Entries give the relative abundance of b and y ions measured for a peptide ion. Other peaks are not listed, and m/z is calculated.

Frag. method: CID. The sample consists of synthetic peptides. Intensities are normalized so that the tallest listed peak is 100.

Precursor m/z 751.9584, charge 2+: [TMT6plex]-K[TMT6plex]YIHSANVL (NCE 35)
(345.213 2.0) <y3>
(500.821 12.0) <b4^2>
(544.337 13.0) <b5^2>
(579.855 27.0) <b6^2>
(587.428 4.0) <b1>
(636.877 63.0) <b7^2>
(640.341 5.0) <y6>
(686.411 100.0) <b8^2>
(863.576 8.0) <b3>
(916.489 1.0) <y8>
(1000.634 5.0) <b4>
(1158.703 3.0) <b6>

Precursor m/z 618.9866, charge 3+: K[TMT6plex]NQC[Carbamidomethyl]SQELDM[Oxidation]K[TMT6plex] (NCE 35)
(262.159 5.2) <y2^2>
(300.687 5.2) <b3^2>
(319.673 6.5) <y3^2>
(376.276 57.1) <y1>
(380.702 9.1) <b4^2>
(424.218 5.2) <b5^2>
(440.736 7.8) <y5^2>
(472.308 26.0) <b2>
(488.248 29.9) <b6^2>
(504.765 22.1) <y6^2>
(523.311 44.2) <y2>
(548.281 28.6) <y7^2>
(552.769 72.7) <b7^2>
(600.367 76.6) <b3>
(609.311 70.1) <b8^2>
(628.297 6.5) <y8^2>
(638.338 100.0) <y3>
(666.824 49.3) <b9^2>
(692.326 11.7) <y9^2>
(740.342 36.4) <b10^2>
(749.347 6.5) <y10^2>
(751.422 50.6) <y4>
(760.397 10.4) <b4>
(847.429 10.4) <b5>
(880.465 23.4) <y5>
(975.488 9.1) <b6>
(1008.523 7.8) <y6>
(1095.555 3.9) <y7>
(1104.531 5.2) <b7>

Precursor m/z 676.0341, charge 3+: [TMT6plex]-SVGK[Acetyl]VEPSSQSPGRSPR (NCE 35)
(272.172 6.0) <y2>
(359.204 8.0) <y3>
(371.737 2.0) <b5^2>
(378.709 3.0) <y7^2>
(416.271 9.0) <b2>
(442.738 2.0) <y8^2>
(473.292 6.0) <b3>
(486.254 4.0) <y9^2>
(515.305 1.0) <y4>
(529.771 2.0) <y10^2>
(578.297 91.0) <y11^2>
(635.846 2.0) <b10^2>
(643.398 46.0) <b4>
(692.352 7.0) <y13^2>
(742.466 40.0) <b5>
(756.411 4.0) <y7>
(777.405 5.0) <y14^2>
(805.916 11.0) <y15^2>
(834.449 9.0) <b14^2>
(855.450 12.0) <y16^2>
(871.509 100.0) <b6>
(877.965 3.0) <b15^2>
(884.470 4.0) <y8>
(926.492 19.0) <b16^2>
(971.502 2.0) <y9>
(1055.593 3.0) <b8>
(1142.625 2.0) <b9>
(1155.587 6.0) <y11>
(1270.684 2.0) <b10>
(1357.716 2.0) <b11>

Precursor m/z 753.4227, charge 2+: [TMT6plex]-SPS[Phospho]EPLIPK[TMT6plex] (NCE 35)
(317.202 22.0) <b1>
(376.276 18.0) <y1>
(414.255 5.0) <b2>
(473.328 100.0) <y2>
(546.799 3.0) <y7^2>
(581.253 4.0) <b3>
(586.413 6.0) <y3>
(595.325 2.0) <y8^2>
(699.497 3.0) <y4>
(710.296 14.0) <b4>
(796.549 40.0) <y5>
(920.433 3.0) <b6>
(925.592 25.0) <y6>
(1033.517 42.0) <b7>
(1092.590 13.0) <y7>
(1130.570 4.0) <b8>
(1189.643 9.0) <y8>

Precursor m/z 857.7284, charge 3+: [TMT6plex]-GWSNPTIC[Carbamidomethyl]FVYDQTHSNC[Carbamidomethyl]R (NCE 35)
(449.193 10.0) <y3>
(473.271 10.0) <b2>
(509.212 10.0) <y8^2>
(536.225 50.0) <y4>
(560.303 10.0) <b3>
(590.744 20.0) <y9^2>
(640.278 10.0) <y10^2>
(673.283 60.0) <y5>
(674.346 100.0) <b4>
(771.399 10.0) <b5>
(774.331 40.0) <y6>
(793.827 20.0) <y12^2>
(872.446 30.0) <b6>
(902.390 30.0) <y7>
(985.530 80.0) <b7>
(1017.417 50.0) <y8>
(1018.480 40.0) <b15^2>
(1061.996 30.0) <b16^2>
(1119.018 20.0) <b17^2>
(1145.561 30.0) <b8>
(1180.480 90.0) <y9>
(1199.033 10.0) <b18^2>
(1279.548 20.0) <y10>
(1292.630 20.0) <b9>
(1391.698 20.0) <b10>
(1426.617 10.0) <y11>
(1586.647 10.0) <y12>
(1669.788 10.0) <b12>

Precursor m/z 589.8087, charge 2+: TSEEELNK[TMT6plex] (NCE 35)
(189.087 2.0) <b2>
(318.130 3.0) <b3>
(366.726 1.0) <y4^2>
(376.276 54.0) <y1>
(431.248 3.0) <y5^2>
(447.172 10.0) <b4>
(490.319 100.0) <y2>
(495.769 14.0) <y6^2>
(539.285 5.0) <y7^2>
(603.403 51.0) <y3>
(689.299 38.0) <b6>
(732.445 28.0) <y4>
(803.342 17.0) <b7>
(861.488 16.0) <y5>
(990.531 2.0) <y6>

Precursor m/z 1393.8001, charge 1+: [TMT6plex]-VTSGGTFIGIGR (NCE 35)
(402.246 2.0) <y4>
(430.286 4.0) <b2>
(515.330 7.0) <y5>
(517.318 7.0) <b3>
(574.340 6.0) <b4>
(631.361 13.0) <b5>
(662.398 7.0) <y6>
(732.409 39.0) <b6>
(763.446 3.0) <y7>
(820.468 6.0) <y8>
(877.489 17.0) <y9>
(879.477 88.0) <b7>
(964.521 31.0) <y10>
(992.561 100.0) <b8>
(1049.583 99.0) <b9>
(1065.569 11.0) <y11>
(1162.667 83.0) <b10>
(1219.688 70.0) <b11>

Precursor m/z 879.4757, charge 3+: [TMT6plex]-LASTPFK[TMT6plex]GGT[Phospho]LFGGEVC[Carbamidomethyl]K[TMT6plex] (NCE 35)
(343.254 18.9) <b1>
(376.276 31.1) <y1>
(411.223 2.2) <y5^2>
(414.291 11.1) <b2>
(501.323 10.0) <b3>
(513.268 4.4) <y7^2>
(536.306 21.1) <y2>
(569.810 1.1) <y8^2>
(602.371 54.4) <b4>
(630.889 8.9) <b8^2>
(635.375 20.0) <y3>
(659.400 18.9) <b9^2>
(660.317 15.6) <y9^2>
(688.828 7.8) <y10^2>
(699.424 6.7) <b5>
(717.339 11.1) <y11^2>
(749.907 8.9) <b10^2>
(764.417 16.7) <y4>
(806.449 8.9) <b11^2>
(821.439 46.7) <y5>
(879.983 1.1) <b12^2>
(895.967 5.6) <y12^2>
(908.494 16.7) <b13^2>
(937.005 7.8) <b14^2>
(969.502 34.5) <y13^2>
(1001.526 34.5) <b15^2>
(1018.028 13.3) <y14^2>
(1025.529 37.8) <y7>
(1051.060 8.9) <b16^2>
(1068.552 12.2) <y15^2>
(1112.068 8.9) <y16^2>
(1131.076 7.8) <b17^2>
(1138.613 74.4) <y8>
(1147.586 100.0) <y17^2>
(1203.750 31.1) <b7>
(1260.772 2.2) <b8>
(1317.793 2.2) <b9>
(1319.627 3.3) <y9>
(1376.648 3.3) <y10>
(1433.670 5.6) <y11>

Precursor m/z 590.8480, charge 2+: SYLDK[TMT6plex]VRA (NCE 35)
(246.156 2.0) <y2>
(251.103 5.0) <b2>
(345.224 4.0) <y3>
(351.745 100.0) <y4^2>
(364.187 1.0) <b3>
(409.258 8.0) <y5^2>
(418.739 3.0) <b5^2>
(465.800 9.0) <y6^2>
(468.274 3.0) <b6^2>
(479.214 1.0) <b4>
(546.324 34.0) <b7^2>
(547.332 65.0) <y7^2>
(702.482 2.0) <y4>
(817.509 5.0) <y5>
(836.472 9.0) <b5>
(930.593 5.0) <y6>
(935.540 7.0) <b6>

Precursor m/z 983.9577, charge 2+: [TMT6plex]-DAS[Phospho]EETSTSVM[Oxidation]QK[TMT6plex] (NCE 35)
(345.197 89.0) <b1>
(376.276 84.0) <y1>
(416.234 38.0) <b2>
(469.763 2.0) <y6^2>
(504.334 37.0) <y2>
(513.279 5.0) <y7^2>
(563.802 4.0) <y8^2>
(583.233 8.0) <b3>
(651.370 52.0) <y3>
(692.845 5.0) <y10^2>
(712.275 16.0) <b4>
(750.438 38.0) <y4>
(776.344 14.0) <y11^2>
(811.863 22.0) <y12^2>
(837.470 94.0) <y5>
(841.318 91.0) <b5>
(938.518 93.0) <y6>
(942.365 35.0) <b6>
(1025.550 73.0) <y7>
(1029.397 2.0) <b7>
(1126.598 100.0) <y8>
(1130.445 6.0) <b8>
(1217.477 4.0) <b9>
(1255.640 57.0) <y9>
(1316.546 4.0) <b10>
(1384.683 88.0) <y10>
(1463.581 9.0) <b11>
(1551.681 9.0) <y11>
(1591.640 20.0) <b12>
(1622.718 28.0) <y12>

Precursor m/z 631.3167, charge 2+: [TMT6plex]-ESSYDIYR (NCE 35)
(338.182 3.0) <y2>
(359.213 7.0) <b1>
(446.245 3.0) <b2>
(451.266 69.0) <y3>
(452.214 14.0) <y7^2>
(533.277 4.0) <b3>
(566.293 8.0) <y4>
(696.340 5.0) <b4>
(729.357 4.0) <y5>
(811.367 100.0) <b5>
(816.389 4.0) <y6>
(903.421 11.0) <y7>
(924.451 25.0) <b6>
(1087.515 16.0) <b7>